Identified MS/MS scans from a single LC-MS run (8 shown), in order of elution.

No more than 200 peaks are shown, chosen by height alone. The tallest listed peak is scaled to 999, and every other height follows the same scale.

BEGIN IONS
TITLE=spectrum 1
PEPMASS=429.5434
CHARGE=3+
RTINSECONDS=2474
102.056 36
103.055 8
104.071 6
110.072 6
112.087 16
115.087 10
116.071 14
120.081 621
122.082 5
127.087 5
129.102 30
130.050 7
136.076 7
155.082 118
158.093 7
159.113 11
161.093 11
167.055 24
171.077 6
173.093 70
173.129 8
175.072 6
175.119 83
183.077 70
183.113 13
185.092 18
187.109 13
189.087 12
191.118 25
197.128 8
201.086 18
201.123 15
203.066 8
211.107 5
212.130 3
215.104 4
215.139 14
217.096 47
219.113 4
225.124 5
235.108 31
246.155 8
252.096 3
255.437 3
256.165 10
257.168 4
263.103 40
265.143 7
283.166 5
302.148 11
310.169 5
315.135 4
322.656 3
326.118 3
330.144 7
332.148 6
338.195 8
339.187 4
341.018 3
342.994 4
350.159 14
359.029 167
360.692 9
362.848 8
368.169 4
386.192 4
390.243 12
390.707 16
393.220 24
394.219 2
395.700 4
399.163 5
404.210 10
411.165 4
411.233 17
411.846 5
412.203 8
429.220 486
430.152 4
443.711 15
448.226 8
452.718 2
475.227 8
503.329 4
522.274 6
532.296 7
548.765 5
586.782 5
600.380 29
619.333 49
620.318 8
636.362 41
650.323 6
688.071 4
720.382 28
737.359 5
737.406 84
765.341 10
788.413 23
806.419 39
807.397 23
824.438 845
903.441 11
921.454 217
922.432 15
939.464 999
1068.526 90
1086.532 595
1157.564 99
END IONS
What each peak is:
175.119	y1
246.155	y2
393.220	y3
636.362	y5
737.406	y6
824.438	y7
939.464	y8
1086.532	y9
362.848	y9+++
1157.564	y10
201.086	b2
158.093	y1-NH3
532.296	y4-NH3
619.333	y5-NH3
310.169	y5-NH3++
720.382	y6-NH3
360.692	y6-NH3++
806.419	y7-H2O
404.210	y7-NH3++
921.454	y8-H2O
922.432	y8-NH3
1068.526	y9-H2O
183.077	b2-H2O
330.144	b3-H2O
102.056	a1
173.093	a2
161.093	int. ST-CO
171.077	int. ST-H2O
175.072	int. DS-CO
189.087	int. ST
191.118	int. AF-CO
203.066	int. DS
219.113	int. AF
235.108	int. FD-CO
263.103	int. FD
112.087	Imm-R-NH3
120.081	Imm-F
Peptide call: EAFDSTSRFAR [confident, 99%]
Chemical formula: C55H83N17O19
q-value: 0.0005
Order taken from the database: S7-R8

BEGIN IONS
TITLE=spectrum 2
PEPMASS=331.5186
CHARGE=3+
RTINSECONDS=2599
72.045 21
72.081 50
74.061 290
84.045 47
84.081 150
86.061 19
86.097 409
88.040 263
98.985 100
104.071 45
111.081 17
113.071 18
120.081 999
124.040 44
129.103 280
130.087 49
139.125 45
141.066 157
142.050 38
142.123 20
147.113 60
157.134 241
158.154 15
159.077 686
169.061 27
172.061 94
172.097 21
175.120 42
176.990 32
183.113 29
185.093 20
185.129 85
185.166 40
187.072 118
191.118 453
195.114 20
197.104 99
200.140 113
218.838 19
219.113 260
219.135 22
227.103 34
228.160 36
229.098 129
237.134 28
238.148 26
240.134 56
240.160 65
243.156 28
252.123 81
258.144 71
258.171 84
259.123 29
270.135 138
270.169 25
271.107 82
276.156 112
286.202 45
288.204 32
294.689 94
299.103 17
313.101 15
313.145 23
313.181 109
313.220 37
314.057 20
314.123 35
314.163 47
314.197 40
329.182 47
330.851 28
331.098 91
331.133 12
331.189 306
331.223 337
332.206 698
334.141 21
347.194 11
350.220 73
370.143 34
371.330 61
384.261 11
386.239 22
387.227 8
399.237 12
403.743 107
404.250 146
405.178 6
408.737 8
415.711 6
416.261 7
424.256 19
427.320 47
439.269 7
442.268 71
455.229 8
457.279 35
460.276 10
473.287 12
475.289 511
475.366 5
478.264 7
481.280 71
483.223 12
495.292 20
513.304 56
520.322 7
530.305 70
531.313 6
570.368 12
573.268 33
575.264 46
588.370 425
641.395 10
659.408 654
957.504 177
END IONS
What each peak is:
147.113	y1
74.061	y1++
276.156	y2
404.250	y3
475.289	y4
238.148	y4++
588.370	y5
294.689	y5++
659.408	y6
403.743	y7++
187.072	b2
334.141	b3
405.178	b4
129.103	y1-H2O
130.087	y1-NH3
258.144	y2-H2O
386.239	y3-H2O
387.227	y3-NH3
457.279	y4-H2O
570.368	y5-H2O
641.395	y6-H2O
169.061	b2-H2O
88.040	a1
159.077	a2
157.134	int. AL-CO
185.129	int. AL
191.118	int. AF-CO
200.140	int. AK
219.113	int. AF
329.182	int. AKE
384.261	int. ALAK
442.268	int. LAKE
84.045	Imm-E-H2O
84.081	Imm-K-NH3
86.097	Imm-L/I
120.081	Imm-F
Peptide call: DAFALAKEK [confident, 99%]
Chemical formula: C45H73N11O14
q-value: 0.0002
Order taken from the database: D1-A2

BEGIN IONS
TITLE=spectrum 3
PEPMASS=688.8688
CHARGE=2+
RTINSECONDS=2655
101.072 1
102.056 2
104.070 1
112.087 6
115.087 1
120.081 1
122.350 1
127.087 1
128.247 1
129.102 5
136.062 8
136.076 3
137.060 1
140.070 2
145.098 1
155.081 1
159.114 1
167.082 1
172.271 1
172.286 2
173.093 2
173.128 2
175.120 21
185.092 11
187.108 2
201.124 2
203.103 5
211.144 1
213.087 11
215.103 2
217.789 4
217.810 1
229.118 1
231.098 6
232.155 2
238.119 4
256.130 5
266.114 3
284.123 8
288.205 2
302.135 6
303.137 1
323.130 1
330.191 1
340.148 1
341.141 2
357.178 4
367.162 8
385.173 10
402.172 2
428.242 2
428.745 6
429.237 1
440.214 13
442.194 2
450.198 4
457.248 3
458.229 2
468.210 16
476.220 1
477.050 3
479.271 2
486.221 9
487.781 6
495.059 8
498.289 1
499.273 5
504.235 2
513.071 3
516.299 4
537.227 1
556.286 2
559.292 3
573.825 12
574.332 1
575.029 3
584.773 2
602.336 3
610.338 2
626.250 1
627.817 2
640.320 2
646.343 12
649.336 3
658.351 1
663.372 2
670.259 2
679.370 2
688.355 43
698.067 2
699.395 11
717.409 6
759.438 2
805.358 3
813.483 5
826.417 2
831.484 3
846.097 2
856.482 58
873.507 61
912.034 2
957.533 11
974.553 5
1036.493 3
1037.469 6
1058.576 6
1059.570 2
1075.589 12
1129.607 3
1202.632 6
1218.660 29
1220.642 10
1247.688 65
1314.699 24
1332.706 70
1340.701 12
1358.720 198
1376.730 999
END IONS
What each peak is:
175.120	y1
516.299	y4
663.372	y5
873.507	y7
974.553	y8
487.781	y8++
573.825	y10++
1247.688	y11
231.098	b2
302.135	b3
504.235	b5
428.242	y3-NH3
498.289	y4-H2O
499.273	y4-NH3
646.343	y5-NH3
856.482	y7-NH3
428.745	y7-NH3++
957.533	y8-NH3
479.271	y8-NH3++
1058.576	y9-NH3
1129.607	y10-NH3
213.087	b2-H2O
284.123	b3-H2O
385.173	b4-H2O
486.221	b5-H2O
102.056	a1
203.103	a2
1376.730	p
112.087	Imm-R-NH3
120.081	Imm-F
303.137	b3 M+1
574.332	y10++ M+1
Peptide call: ETATTPIFANRR [fairly confident, 90%]
Chemical formula: C59H97N19O19
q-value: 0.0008
Order taken from the database: P6-I7, A9-R11

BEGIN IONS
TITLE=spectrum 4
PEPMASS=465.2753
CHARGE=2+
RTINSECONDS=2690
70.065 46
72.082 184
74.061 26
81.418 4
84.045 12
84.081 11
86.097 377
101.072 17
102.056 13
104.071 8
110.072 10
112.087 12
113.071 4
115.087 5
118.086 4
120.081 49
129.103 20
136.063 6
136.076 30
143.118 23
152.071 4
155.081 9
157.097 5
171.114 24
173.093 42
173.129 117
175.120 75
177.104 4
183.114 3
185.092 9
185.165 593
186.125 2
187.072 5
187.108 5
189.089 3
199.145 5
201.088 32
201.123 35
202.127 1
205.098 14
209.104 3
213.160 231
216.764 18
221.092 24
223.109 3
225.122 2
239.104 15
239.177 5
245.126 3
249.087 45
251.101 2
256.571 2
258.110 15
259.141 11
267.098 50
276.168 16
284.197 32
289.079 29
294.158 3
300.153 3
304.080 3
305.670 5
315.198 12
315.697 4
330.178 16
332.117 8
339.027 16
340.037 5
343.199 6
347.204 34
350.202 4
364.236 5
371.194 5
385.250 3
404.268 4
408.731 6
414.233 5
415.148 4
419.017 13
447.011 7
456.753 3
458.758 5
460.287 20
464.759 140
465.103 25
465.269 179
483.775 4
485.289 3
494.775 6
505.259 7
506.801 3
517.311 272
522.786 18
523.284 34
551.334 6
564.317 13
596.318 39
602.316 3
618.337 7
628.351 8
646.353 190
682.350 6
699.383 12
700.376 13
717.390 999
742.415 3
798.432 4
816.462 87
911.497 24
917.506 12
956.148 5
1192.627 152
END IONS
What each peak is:
175.120	y1
276.168	y2
347.204	y3
460.287	y4
517.311	y5
646.353	y6
717.390	y7
816.462	y8
408.731	y8++
213.160	b2
284.197	b3
259.141	y2-NH3
330.178	y3-NH3
699.383	y7-H2O
185.165	a2
143.118	int. VA-CO
155.081	int. AT-H2O
171.114	int. VA
173.093	int. AT
187.072	int. EG
201.088	int. AE
258.110	int. AEG
300.153	int. VAE
343.199	int. GLAT
371.194	int. AEGL
72.082	Imm-V
74.061	Imm-T
84.045	Imm-E-H2O
86.097	Imm-L/I
102.056	Imm-E
112.087	Imm-R-NH3
Peptide call: LVAEGLATR [confident, 99%]
Chemical formula: C40H72N12O13
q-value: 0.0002
Order taken from the database: none

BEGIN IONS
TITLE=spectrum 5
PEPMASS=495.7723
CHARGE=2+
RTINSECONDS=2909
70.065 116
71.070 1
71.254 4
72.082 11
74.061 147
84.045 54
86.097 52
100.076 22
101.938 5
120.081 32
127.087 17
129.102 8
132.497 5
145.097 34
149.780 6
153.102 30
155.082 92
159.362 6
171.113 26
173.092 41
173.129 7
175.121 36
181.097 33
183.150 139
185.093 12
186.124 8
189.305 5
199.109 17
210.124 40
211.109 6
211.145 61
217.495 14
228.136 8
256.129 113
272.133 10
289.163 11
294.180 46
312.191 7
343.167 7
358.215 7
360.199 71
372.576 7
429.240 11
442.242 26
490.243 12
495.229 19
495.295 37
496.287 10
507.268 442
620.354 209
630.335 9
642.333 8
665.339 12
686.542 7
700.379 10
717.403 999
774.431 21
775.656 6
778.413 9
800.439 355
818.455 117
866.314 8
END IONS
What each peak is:
175.121	y1
289.163	y2
360.199	y3
507.268	y4
620.354	y5
717.403	y6
818.455	y7
173.092	b2
272.133	y2-NH3
490.243	y4-NH3
700.379	y6-NH3
800.439	y7-H2O
155.082	b2-H2O
256.129	b3-H2O
145.097	a2
171.113	int. TP-CO
181.097	int. TP-H2O
183.150	int. PI-CO
199.109	int. TP
211.145	int. PI
294.180	int. TPI-H2O
312.191	int. TPI
358.215	int. PIF
70.065	Imm-P
74.061	Imm-T
86.097	Imm-L/I
120.081	Imm-F
Peptide call: ATTPIFANR [confident, 99%]
Chemical formula: C44H71N13O13
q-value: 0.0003
Order taken from the database: A1-T2

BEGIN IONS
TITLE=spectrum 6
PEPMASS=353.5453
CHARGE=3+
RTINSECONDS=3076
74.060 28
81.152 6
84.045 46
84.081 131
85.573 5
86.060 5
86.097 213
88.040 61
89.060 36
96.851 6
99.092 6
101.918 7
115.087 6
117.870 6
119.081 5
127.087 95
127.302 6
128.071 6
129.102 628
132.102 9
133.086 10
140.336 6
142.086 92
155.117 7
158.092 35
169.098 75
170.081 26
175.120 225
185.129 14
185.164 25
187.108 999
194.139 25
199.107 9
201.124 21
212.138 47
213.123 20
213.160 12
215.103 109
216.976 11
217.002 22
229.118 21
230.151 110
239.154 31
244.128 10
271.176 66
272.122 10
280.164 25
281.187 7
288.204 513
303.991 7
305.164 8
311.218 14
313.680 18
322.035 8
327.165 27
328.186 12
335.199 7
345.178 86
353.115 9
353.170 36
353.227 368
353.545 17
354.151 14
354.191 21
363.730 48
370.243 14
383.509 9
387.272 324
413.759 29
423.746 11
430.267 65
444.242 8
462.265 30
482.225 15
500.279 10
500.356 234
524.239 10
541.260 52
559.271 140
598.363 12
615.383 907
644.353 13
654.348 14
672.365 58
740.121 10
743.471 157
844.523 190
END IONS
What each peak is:
175.120	y1
288.204	y2
387.272	y3
194.139	y3++
500.356	y4
615.383	y5
743.471	y6
844.523	y7
215.103	b2
444.242	b4
559.271	b5
158.092	y1-NH3
271.176	y2-NH3
370.243	y3-NH3
598.363	y5-NH3
363.730	y6-NH3++
413.759	y7-H2O++
541.260	b5-H2O
654.348	b6-H2O
88.040	a1
187.108	a2
353.545	p+++
185.164	int. IV-CO
201.124	int. VT
212.138	int. TK-H2O
213.160	int. IV
229.118	int. DI
230.151	int. TK
244.128	int. KD
327.165	int. TKD-H2O
328.186	int. DIV
345.178	int. TKD
74.060	Imm-T
84.081	Imm-K-NH3
86.097	Imm-L/I
Peptide call: DVTKDIVLR [confident, 99%]
Chemical formula: C46H83N13O15
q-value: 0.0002
Order taken from the database: D1-V2

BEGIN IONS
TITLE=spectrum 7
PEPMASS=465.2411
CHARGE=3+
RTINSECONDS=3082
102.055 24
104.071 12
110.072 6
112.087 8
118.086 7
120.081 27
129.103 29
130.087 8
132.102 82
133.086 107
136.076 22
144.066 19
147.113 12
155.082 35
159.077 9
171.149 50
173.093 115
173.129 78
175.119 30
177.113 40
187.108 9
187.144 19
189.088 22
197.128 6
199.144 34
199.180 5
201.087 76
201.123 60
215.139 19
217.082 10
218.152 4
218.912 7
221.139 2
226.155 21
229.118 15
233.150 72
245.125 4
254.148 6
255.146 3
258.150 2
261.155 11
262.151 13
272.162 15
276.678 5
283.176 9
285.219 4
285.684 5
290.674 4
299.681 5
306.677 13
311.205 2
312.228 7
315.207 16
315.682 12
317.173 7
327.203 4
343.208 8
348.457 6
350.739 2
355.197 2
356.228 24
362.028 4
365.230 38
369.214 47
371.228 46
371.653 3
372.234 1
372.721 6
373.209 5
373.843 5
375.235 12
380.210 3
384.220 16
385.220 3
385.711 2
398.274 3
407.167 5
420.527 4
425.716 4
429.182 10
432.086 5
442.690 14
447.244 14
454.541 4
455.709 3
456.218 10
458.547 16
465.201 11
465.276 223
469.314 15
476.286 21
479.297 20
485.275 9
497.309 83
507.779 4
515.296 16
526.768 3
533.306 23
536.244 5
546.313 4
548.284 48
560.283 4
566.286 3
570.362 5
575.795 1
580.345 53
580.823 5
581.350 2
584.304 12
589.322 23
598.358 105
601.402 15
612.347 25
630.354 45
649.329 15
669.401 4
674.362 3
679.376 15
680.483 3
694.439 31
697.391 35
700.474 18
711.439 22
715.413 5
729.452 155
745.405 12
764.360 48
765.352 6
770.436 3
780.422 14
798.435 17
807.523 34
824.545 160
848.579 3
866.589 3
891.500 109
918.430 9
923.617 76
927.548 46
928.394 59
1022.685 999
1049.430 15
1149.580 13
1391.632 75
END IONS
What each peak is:
175.119	y1
262.151	y2
375.235	y3
476.286	y4
533.306	y5
630.354	y6
315.682	y6++
589.322	y10++
217.082	b2
536.244	b4
649.329	b5
764.360	b6
918.430	b8
245.125	y2-NH3
515.296	y5-H2O
258.150	y5-H2O++
612.347	y6-H2O
306.677	y6-H2O++
189.088	a2
112.087	Imm-R-NH3
136.076	Imm-Y
Peptide call: DTYRLDPGTISR [fairly confident, 90%]
Chemical formula: C59H96N18O21
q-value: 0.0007
Order taken from the database: D1-T2, Y3-R4

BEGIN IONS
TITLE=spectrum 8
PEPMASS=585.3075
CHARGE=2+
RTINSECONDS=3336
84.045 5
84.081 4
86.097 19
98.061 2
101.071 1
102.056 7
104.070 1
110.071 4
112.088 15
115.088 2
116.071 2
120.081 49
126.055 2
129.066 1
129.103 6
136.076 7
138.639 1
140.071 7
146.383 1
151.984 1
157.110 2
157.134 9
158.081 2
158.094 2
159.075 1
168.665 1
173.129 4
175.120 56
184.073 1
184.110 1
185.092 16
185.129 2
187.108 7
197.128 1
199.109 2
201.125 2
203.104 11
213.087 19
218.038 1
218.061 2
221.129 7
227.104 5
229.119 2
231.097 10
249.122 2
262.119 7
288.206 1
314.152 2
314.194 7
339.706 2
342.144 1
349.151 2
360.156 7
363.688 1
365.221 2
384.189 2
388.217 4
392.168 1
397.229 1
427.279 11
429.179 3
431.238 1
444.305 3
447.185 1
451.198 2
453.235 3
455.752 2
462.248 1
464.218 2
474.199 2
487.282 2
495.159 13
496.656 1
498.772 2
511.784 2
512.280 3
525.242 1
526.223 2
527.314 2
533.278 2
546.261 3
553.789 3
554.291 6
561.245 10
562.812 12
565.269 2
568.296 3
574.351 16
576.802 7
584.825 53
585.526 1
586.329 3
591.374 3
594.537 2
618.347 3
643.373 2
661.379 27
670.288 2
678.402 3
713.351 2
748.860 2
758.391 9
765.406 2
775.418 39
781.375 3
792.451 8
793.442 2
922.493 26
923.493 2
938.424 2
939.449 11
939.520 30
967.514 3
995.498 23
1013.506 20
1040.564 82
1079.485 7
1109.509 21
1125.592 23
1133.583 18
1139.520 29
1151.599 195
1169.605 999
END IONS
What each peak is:
175.120	y1
444.305	y3
591.374	y4
678.402	y5
339.706	y5++
792.451	y6
939.520	y7
1040.564	y8
231.097	b2
995.498	b8
157.110	y1-H2O
158.094	y1-NH3
314.194	y2-NH3
427.279	y3-NH3
574.351	y4-NH3
661.379	y5-NH3
775.418	y6-NH3
388.217	y6-NH3++
922.493	y7-NH3
511.784	y8-H2O++
213.087	b2-H2O
360.156	b3-H2O
474.199	b4-H2O
102.056	a1
203.104	a2
576.802	p-NH3++
1169.605	p
349.151	int. FNS
84.045	Imm-E-H2O
86.097	Imm-L/I
112.088	Imm-R-NH3
120.081	Imm-F
923.493	y7-NH3 M+1
Peptide call: ETFNSFLRR [fairly confident, 90%]
Chemical formula: C52H80N16O15
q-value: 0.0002
Order taken from the database: L7-R8

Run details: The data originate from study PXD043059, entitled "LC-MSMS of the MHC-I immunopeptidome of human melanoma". Sampled organism(s): Homo sapiens. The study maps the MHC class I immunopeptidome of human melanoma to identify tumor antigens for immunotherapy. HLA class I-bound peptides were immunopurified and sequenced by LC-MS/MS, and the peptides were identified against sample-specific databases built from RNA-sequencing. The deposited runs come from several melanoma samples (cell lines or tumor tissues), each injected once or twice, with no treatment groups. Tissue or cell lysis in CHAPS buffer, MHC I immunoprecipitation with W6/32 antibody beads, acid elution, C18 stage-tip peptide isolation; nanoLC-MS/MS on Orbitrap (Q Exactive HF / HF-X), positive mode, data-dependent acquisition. The sample: extract: MHC class I immunoprecipitated peptides. Protease digestion: not performed.